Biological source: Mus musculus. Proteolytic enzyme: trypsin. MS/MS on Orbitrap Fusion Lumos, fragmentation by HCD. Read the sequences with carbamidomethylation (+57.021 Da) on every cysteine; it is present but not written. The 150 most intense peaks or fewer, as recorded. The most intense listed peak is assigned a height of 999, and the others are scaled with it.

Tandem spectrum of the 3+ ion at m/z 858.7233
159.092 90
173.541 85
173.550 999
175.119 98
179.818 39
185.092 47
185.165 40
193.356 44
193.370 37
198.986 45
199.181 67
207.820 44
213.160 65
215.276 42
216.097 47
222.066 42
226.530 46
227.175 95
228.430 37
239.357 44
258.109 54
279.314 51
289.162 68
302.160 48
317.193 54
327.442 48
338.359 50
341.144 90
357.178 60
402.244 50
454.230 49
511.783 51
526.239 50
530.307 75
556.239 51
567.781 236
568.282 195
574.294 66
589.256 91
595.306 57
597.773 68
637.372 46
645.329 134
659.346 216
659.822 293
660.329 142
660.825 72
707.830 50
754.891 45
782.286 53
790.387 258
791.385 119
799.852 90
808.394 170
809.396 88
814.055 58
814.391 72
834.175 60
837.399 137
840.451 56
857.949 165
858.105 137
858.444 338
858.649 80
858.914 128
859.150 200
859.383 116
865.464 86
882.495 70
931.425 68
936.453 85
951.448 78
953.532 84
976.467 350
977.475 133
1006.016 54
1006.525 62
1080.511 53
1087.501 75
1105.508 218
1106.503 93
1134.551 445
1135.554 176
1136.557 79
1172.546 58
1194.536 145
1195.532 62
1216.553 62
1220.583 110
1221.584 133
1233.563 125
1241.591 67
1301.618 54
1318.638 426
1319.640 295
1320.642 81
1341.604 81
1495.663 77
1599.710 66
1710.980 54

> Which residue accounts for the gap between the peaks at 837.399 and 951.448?
The separation is 114.049, consistent with asparagine (N) at residue mass 114.043.

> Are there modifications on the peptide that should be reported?
The answer is no.

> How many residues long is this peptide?
Residues: 20.

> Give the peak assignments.
976.467 y7, 790.387 y6, 1105.508 y8, 659.346 y5, 1194.536 b10, 837.399 b7, 977.475 y7 iso1, 1233.563 y9, 791.385 y6 iso1, 175.119 y1, 1106.503 y8 iso1, 589.256 b10-NH3^2, 159.092 imm(W), 799.852 b13^2, 1341.604 b11, 951.448 b8, 1495.663 y11, 1087.501 y8-H2O, 530.307 y4, 289.162 y2, 597.773 b10^2, 213.160 b2, 1195.532 b10 iso1, 1216.553 y9-NH3, 402.244 y3, 185.165 a2

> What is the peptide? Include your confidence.
IVVHCNNNQDFQEWMEQLNR, probability 0.99

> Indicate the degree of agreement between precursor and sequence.
The theoretical m/z is 858.7253, which gives an error of -2.3 ppm.